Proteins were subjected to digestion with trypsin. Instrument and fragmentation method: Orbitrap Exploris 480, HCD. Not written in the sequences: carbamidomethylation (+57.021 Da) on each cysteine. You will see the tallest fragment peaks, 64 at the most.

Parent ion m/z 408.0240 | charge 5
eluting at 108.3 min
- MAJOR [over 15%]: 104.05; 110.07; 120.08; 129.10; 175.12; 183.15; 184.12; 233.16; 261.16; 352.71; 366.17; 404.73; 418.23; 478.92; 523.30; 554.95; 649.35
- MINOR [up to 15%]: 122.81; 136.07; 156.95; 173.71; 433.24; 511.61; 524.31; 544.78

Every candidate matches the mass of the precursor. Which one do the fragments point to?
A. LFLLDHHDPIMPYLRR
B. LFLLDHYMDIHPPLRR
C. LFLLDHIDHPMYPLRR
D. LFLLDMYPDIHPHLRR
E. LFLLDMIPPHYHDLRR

LFLLDHHDPIMPYLRR, labeled A. Matched b and y ion counts: 10 for A, 6 for B, 8 for C, 4 for D and 4 for E.

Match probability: 99%
Assigned peaks:
- 352.71: y5(2+)
- 120.08: imm F
- 418.23: y6(2+)
- 523.30: y8(2+)
- 233.16: a2
- 554.95: y13(3+)
- 104.05: imm M
- 110.07: imm H
- 261.16: b2
- 478.92: y11(3+)
- 649.35: y10(2+)
- 175.12: y1
- 544.78: b9(2+)
- 433.24: y10(3+)
- 136.07: imm Y